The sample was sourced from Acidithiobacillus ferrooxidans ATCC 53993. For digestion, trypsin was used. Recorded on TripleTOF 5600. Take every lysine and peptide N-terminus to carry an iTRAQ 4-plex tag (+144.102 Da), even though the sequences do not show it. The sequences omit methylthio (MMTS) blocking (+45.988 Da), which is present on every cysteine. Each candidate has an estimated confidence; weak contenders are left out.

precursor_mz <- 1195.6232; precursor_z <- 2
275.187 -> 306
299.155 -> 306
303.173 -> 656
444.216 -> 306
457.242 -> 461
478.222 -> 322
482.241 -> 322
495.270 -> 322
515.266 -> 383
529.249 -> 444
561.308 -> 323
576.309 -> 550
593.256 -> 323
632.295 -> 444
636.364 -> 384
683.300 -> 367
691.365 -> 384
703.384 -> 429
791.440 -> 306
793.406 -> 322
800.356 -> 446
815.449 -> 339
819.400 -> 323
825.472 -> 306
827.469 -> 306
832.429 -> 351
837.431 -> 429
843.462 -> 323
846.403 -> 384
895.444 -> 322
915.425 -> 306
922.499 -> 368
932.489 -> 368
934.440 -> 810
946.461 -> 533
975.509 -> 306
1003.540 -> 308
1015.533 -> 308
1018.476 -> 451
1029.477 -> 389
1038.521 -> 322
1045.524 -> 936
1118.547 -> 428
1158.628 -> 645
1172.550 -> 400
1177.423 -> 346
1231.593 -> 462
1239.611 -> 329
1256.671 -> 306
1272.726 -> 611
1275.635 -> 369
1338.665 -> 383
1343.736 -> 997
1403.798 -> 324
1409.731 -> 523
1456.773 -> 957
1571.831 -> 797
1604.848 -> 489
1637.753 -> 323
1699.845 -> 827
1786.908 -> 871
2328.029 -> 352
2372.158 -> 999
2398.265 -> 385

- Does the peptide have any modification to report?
  None to report.

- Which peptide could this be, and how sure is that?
  1. GTPGFSGADLANLVNEAALMAAR (firm, 99%)

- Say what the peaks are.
  y5: 561.308
y7: 703.384
y8: 832.429
y9: 946.461
y10: 1045.524
y11: 1158.628
y13: 1343.736
y14: 1456.773
y15: 1571.831
y17: 1699.845
y18: 1786.908
b2: 303.173
b4: 457.242
b6: 691.365
b8: 819.400
b9: 934.440
b11: 1118.547
a2: 275.187

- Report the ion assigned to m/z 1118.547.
  m/z 1118.547: b11, the first 11 residues (GTPGFSGADLA), charge 1+.

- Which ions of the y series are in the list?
  y5, y7, y8, y9, y10, y11, y13, y14, y15, y17 and y18.

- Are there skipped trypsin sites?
  None were missed.

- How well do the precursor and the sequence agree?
  Taking 1195.6164 as the calculated m/z, the error equals +5.7 ppm.